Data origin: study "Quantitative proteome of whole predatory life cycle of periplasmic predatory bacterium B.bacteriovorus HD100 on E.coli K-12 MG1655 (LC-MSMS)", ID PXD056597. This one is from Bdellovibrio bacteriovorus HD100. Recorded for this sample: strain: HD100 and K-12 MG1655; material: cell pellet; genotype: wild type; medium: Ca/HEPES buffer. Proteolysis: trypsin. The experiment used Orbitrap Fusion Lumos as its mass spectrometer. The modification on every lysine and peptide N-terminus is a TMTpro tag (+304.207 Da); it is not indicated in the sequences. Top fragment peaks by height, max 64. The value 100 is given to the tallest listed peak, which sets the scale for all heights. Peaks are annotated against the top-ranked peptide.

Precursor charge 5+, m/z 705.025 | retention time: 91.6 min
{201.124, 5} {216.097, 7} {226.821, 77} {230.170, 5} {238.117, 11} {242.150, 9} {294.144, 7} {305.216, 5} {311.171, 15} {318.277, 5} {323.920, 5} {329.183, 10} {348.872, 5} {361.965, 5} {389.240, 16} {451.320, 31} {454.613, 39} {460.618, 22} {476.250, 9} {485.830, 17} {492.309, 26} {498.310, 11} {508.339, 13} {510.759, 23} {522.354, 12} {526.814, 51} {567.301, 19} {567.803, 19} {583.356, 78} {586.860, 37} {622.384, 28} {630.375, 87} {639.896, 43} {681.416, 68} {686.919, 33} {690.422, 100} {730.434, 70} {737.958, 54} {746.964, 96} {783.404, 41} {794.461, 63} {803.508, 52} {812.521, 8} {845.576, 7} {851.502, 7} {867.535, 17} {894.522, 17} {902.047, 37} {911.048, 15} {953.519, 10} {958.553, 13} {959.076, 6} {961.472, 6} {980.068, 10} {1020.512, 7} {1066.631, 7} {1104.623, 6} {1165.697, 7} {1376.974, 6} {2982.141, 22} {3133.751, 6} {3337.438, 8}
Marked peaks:
- y1, 451.320
- y3^2, 485.830
- y5^2, 586.860
- y6^2, 630.375
- y7^2, 686.919
- y8^2, 730.434
- y9^2, 794.461
- y11^2, 894.522
- y12^2, 958.553
- b4^2, 526.814
- b5, 1165.697
- b5^2, 583.356
- b6^2, 639.896
- b7^2, 690.422
- b8^2, 746.964
- b9^2, 803.508
- b10^2, 867.535
- b11^2, 911.048
- b7-18^2, 681.416
- b8-18^2, 737.958
- b11-18^2, 902.047
- b12-17^2, 959.076
- b14-17^2, 1066.631
- internal-SI, 201.124
- internal-QS, 216.097
- internal-IQ, 242.150
- internal-IQS-18, 311.171
- internal-IQS, 329.183
- tag ion, 305.216
Possible sequences:
- GEKEIITLIQSIQSISSDSKK	99%
Modified residues: only the fixed ones
Chemical formula: C131[13C]28H274N30[15N]8O48
Monoisotopic mass: 3520.0870 Da
Explained intensity: 68%
Source protein: Mcp protein (mcp, Q6MPC5)
Residues: 298-318
Taxon: Bdellovibrio bacteriovorus
Observed mass: 3520.089 Da